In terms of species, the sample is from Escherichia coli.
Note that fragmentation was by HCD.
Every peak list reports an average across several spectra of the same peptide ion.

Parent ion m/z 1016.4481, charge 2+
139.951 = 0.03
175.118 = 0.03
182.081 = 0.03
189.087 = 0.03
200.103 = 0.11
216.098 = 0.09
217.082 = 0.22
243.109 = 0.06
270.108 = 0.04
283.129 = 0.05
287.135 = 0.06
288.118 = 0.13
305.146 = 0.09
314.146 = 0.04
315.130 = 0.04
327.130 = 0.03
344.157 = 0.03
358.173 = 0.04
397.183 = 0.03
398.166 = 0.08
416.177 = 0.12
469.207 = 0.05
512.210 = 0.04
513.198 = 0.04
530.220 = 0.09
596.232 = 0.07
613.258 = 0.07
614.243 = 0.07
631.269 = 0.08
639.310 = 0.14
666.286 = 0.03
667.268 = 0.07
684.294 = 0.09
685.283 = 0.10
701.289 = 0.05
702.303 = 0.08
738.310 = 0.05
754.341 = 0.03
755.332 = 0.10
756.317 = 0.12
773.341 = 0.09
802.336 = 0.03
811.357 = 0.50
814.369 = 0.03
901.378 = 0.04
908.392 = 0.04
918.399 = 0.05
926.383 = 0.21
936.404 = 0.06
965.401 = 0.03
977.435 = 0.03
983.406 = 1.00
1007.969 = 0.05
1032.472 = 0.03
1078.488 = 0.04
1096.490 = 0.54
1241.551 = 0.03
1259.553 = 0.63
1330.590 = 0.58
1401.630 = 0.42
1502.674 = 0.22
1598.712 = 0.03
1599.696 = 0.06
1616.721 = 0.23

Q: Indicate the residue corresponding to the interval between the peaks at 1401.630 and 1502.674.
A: Taking the difference yields 101.044, in agreement with threonine (T), residue mass 101.048.

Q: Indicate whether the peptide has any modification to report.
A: Yes, it carries deamidation on N12.

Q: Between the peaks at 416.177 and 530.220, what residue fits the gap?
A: Measured gap 114.043 versus residue mass 114.043: a match to asparagine (N).

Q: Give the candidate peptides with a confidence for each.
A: {"TDAQNTAAYIGN(+0.98)GDRAETY": "99%"}

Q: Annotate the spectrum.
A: 182.081 -> y1; 189.087 -> a2; 200.103 -> int AQ; 216.098 -> int NT; 217.082 -> b2; 243.109 -> int QN; 270.108 -> b3-H2O; 283.129 -> y2; 287.135 -> int NTA; 288.118 -> b3; 314.146 -> int AQN; 315.130 -> int DAQ; 344.157 -> int QNT; 358.173 -> int NTAA; 398.166 -> b4-H2O; 416.177 -> b4; 512.210 -> b5-H2O; 513.198 -> b5-NH3; 530.220 -> b5; 613.258 -> b6-H2O; 614.243 -> b6-NH3; 631.269 -> b6; 639.310 -> y5; 684.294 -> b7-H2O; 685.283 -> b7-NH3; 702.303 -> b7; 754.341 -> y6; 755.332 -> b8-H2O; 756.317 -> b8-NH3; 773.341 -> b8; 811.357 -> y7; 918.399 -> b9-H2O; 926.383 -> y8; 936.404 -> b9; 965.401 -> y9-H2O; 983.406 -> y9; 1078.488 -> y10-H2O; 1096.490 -> y10; 1241.551 -> y11-H2O; 1259.553 -> y11; 1330.590 -> y12; 1401.630 -> y13; 1502.674 -> y14; 1598.712 -> y15-H2O; 1599.696 -> y15-NH3; 1616.721 -> y15

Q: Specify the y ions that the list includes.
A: y1, y2, y5, y6, y7, y8, y9, y10, y11, y12, y13, y14 and y15.

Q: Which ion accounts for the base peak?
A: m/z 983.406 = y9; the last 9 residues (GNGDRAETY), charge 1+.

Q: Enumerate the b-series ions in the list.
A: b2, b3, b4, b5, b6, b7, b8 and b9.

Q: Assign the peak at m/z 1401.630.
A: mz=1401.630; ion=y13; description=the last 13 residues (AAYIGNGDRAETY), charge 1+